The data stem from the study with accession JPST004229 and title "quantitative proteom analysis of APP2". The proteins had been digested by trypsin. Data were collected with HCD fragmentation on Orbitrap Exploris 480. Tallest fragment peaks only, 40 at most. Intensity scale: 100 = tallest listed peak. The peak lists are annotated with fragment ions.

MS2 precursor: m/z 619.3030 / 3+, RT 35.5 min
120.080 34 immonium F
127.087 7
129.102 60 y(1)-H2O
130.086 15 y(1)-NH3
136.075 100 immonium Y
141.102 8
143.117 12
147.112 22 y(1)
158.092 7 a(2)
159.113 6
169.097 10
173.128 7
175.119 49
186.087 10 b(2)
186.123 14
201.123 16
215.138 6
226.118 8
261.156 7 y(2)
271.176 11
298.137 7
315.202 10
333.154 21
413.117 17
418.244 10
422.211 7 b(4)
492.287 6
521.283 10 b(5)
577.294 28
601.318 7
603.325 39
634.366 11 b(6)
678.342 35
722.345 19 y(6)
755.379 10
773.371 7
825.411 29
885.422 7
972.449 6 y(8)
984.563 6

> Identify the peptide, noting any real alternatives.
QGHVVIYSSYGEFQNK (prob. 99%)